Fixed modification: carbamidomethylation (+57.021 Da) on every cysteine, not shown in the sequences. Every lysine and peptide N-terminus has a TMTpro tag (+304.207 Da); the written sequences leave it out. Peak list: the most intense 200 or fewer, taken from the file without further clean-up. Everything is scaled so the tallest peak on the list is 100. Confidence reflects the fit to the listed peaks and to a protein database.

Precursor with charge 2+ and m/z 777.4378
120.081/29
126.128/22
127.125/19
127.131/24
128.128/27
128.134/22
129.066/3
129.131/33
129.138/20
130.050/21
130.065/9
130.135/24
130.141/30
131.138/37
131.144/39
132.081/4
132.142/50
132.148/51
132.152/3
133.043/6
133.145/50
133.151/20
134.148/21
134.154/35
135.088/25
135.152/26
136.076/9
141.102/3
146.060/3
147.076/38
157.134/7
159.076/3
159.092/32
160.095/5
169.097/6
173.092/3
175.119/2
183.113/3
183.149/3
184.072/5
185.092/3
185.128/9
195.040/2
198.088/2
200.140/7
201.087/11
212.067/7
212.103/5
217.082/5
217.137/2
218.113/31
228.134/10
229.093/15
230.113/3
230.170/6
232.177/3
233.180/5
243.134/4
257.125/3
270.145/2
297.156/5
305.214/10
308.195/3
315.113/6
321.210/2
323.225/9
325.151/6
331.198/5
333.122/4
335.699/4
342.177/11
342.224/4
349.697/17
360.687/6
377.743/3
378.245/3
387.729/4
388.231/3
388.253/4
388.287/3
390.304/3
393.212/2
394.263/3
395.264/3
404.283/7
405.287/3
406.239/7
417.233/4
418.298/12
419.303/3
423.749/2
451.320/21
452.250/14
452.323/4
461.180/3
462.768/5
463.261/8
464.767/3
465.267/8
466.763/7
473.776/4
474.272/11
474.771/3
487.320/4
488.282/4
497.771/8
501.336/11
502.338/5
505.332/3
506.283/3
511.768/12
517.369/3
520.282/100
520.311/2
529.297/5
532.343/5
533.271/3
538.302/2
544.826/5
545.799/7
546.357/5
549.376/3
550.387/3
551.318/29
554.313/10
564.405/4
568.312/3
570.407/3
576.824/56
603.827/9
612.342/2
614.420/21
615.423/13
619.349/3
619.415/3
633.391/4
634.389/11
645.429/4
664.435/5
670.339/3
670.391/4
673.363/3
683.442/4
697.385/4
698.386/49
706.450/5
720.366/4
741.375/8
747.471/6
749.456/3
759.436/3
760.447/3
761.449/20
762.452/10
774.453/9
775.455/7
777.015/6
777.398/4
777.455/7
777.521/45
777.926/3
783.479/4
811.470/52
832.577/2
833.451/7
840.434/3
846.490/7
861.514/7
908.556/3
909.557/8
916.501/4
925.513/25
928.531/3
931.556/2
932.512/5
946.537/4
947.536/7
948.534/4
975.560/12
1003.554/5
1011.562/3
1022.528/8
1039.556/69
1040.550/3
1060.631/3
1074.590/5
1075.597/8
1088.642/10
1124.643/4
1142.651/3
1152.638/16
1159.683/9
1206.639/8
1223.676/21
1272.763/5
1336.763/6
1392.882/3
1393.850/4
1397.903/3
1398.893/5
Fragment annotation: imm. F = 120.081, reporter = 126.128, reporter = 127.125, reporter = 127.131, reporter = 128.128, reporter = 128.134, y1-H2O = 129.066, reporter = 129.131, reporter = 129.138, reporter = 130.135, reporter = 130.141, reporter = 131.138, reporter = 131.144, reporter = 132.142, reporter = 132.148, reporter = 132.152, reporter = 133.145, reporter = 133.151, reporter = 134.148, reporter = 134.154, reporter = 135.152, y1 = 147.076, y2-NH3 = 201.087, y2 = 218.113, cleaved tag = 305.214, y3 = 331.198, internal-INN = 342.177, b1 = 452.250, internal-VFIN = 474.272, b2-CH4SO = 487.320, b2 = 551.318, b3-CH4SO = 634.389, a3 = 670.391, b3 = 698.386, b4-CH4SO = 747.471, a4 = 783.479, b4 = 811.470, b5-CH4SO = 861.514, b5 = 925.513, b6-CH4SO = 975.560, y9 = 1003.554, a6 = 1011.562, b6-NH3 = 1022.528, b6 = 1039.556, b6 isotope = 1040.550, b7-CH4SO = 1088.642, a7 = 1124.643, b7 = 1152.638, b8-CH4SO = 1159.683, b8 = 1223.676, b9-CH4SO = 1272.763, b9 = 1336.763
Candidate: M(ox)VFINNIALAQ, 99%
Formula: C64[13C]7H117N15[15N]2O19S; Theoretical neutral mass: 1552.8608 Da; Cleavages seen: 10 of 10; Protein: Leucine-rich PPR motif-containing protein, mitochondrial (Lrpprc, Q6PB66); Organism: Mus musculus; Specificity: one end was not made by the enzyme; Order taken from the database: none

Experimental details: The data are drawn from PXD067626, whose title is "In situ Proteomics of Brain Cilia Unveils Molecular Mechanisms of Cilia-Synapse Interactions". The sample derives from Mus musculus. Sample conditions: extract: streptavidin-enriched biotinylated proteins; fraction: fraction 11. Digestion enzyme: trypsin. Which fragmentation method? HCD.